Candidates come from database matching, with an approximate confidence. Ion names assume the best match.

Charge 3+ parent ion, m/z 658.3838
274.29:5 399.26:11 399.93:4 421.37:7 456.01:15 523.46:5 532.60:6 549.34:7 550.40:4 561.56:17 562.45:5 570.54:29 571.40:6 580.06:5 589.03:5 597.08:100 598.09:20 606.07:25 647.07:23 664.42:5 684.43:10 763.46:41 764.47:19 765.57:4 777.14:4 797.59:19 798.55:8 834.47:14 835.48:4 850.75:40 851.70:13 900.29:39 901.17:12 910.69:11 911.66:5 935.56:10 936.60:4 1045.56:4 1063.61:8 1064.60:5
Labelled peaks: y2 at 274.29; y3 at 421.37; y4 at 549.34; y5 at 664.42; y6 at 763.46; y7 at 834.47; y8 at 935.56; y9 at 1063.61; y9(2+) at 532.60; y10(2+) at 589.03; b4 at 684.43; b5 at 797.59; b6 at 910.69; b6(2+) at 456.01; b9(2+) at 606.07; b12(2+) at 777.14; b13(2+) at 850.75; b14(2+) at 900.29; y9-H2O at 1045.56; y9-H2O(2+) at 523.46; y10-H2O(2+) at 580.06; b8-H2O(2+) at 561.56; b9-H2O(2+) at 597.08; b8(2+) or b3 at 570.54; y6 13C at 764.47; b5 13C at 798.55; y7 13C at 835.48; b6 13C at 911.66; y8 13C at 936.60; y9 13C at 1064.60
Top candidate: (+229.16)-LVQNIIQTAVDQFVR, 99%
Share of listed intensity explained: 82%
Cleavages seen: 11 of 14
Source protein: A-kinase anchor protein 12 (AKAP12, Q02952)
Position in protein: 1549-1563
Organism: Homo sapiens
Precursor neutral mass: 1972.130 Da
Order not fixed by the main ion series: L1-N4

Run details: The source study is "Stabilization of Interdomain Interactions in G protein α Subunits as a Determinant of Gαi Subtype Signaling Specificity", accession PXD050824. Derived from Homo sapiens. Proximity-labeling proteomics compared the interaction partners of the closely related G protein subunits Gαi1 and Gαi2 to explain why Gαi1 engages targets such as PDZ-RhoGEF more strongly. Labeled proteins were digested on bead, multiplexed with TMT 11-plex and fractionated, so each run mixes all conditions. The digest was prepared with trypsin. Peptides were fragmented with CID and the spectra were recorded on Orbitrap Fusion. Expect fragment mass errors of up to 0.5 m/z.